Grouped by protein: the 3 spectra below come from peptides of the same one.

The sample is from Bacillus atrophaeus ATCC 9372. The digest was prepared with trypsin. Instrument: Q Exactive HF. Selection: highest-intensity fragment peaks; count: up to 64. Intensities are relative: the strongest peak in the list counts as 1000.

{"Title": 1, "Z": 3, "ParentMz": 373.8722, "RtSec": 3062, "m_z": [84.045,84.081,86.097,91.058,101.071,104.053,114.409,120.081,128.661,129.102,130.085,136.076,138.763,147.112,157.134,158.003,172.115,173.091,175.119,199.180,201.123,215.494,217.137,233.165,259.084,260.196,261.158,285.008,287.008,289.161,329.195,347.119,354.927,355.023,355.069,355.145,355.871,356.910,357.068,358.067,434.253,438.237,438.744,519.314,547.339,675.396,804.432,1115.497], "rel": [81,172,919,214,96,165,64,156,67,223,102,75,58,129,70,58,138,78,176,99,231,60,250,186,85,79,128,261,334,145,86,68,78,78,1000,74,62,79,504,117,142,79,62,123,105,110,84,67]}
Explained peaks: 84.05 immonium E-H2O; 84.08 immonium K-NH3; 86.10 immonium L/I; 101.07 immonium Q; 104.05 immonium M; 175.12 y1; 217.14 a2; 434.25 y3; 438.24 y7++; 547.34 y4; 675.40 y5; 804.43 y6
Best hit: MIAEQIMKR [confident]

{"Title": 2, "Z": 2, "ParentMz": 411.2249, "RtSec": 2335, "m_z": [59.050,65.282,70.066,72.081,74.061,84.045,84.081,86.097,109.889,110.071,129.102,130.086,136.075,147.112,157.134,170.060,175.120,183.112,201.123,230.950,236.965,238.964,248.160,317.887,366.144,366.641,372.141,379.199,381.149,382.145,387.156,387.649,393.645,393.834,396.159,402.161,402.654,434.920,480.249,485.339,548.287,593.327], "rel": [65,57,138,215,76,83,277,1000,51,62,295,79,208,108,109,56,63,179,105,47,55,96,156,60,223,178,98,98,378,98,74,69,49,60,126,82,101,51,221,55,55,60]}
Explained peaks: 72.08 immonium V; 74.06 immonium T; 84.05 immonium E-H2O; 84.08 immonium K-NH3; 86.10 immonium L/I; 129.10 y1-H2O; 130.09 y1-NH3; 147.11 y1; 201.12 a2; 248.16 y2; 379.20 y3; 480.25 y4; 593.33 y5
Best hit: EVITMTK [confident]

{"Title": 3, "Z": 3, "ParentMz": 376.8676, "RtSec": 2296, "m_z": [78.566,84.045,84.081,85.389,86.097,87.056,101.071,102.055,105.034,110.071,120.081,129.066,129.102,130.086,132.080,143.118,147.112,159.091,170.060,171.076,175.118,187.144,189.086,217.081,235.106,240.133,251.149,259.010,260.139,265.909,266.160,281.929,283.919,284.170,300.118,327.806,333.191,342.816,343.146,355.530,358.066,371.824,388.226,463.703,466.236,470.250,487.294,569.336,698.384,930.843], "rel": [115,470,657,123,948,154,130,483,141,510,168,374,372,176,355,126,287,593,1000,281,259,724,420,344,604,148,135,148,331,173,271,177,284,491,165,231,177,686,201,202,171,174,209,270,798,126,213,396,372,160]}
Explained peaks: 84.05 immonium E-H2O; 84.08 immonium K-NH3; 86.10 immonium L/I; 102.06 immonium E; 110.07 immonium H; 129.10 y1-H2O; 130.09 y1-NH3; 147.11 y1; 189.09 a2; 217.08 b2; 266.16 y2-H2O; 284.17 y2; 300.12 b3-H2O; 569.34 y5; 698.38 y6
Best hit: TDTIETAIHK [confident]

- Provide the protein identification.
  Acetoin degradation regulation pathway protein (BATR1942_12660, A0ABN3ZBE6).

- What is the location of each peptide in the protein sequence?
  MIAEQIMKR (1-9), EVITMTK (10-16), TDTIETAIHK (17-26).

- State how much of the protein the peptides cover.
  The coverage comes to 26 of 214 residues, or 12%.